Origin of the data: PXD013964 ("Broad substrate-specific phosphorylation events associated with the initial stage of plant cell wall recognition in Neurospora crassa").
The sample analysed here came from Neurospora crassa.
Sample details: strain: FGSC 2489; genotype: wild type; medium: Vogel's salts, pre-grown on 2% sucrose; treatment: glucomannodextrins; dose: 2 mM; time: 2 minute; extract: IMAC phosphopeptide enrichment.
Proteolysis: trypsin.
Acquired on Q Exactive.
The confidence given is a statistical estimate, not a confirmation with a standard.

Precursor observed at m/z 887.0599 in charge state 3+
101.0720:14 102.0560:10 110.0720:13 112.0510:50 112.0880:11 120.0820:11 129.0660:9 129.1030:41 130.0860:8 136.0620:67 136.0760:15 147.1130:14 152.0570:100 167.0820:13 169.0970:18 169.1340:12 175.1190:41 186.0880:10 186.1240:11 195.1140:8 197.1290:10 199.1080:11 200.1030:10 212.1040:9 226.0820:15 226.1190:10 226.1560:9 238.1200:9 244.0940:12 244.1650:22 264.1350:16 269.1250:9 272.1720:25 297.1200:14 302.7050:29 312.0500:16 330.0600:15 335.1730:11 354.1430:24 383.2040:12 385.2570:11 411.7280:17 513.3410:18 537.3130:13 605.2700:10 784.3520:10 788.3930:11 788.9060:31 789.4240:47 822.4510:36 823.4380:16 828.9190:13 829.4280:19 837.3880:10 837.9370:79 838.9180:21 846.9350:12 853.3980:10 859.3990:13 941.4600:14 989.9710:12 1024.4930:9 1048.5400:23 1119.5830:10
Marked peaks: {"y1 +R": 175.1190, "y7": 822.4510, "y7++": 411.7280, "y9 +PE": 1048.5400, "y10 +A": 1119.5830, "y18++": 941.4600, "b2 +EN": 244.0940, "y3-H2O": 383.2040, "y20-H3PO4++": 1024.4930, "b2-H2O": 226.0820, "b3-H2O": 297.1200, "b4-H2O": 354.1430, "a1": 102.0560, "AGA internal": 200.1030, "imm(H)": 110.0720, "imm(R-NH3)": 112.0880}
Leading candidate: ENAGAAPS(ph)PAAPSHSDAPEPPINPER
Assignment confidence: 0.85
Modifications: phosphorylation on S8; Formula: C109H168N33O43P; Precursor error: -5.0 ppm; Bond coverage: 6 of 25; Source protein: THO complex subunit 2 (NCU07002, Q7SAE9); Protein positions: 1819-1844; Protein's organism: Neurospora crassa; Order not shown by the fragments: E1-N2, A3-S8, P9-D16, P18-E19, P20-E25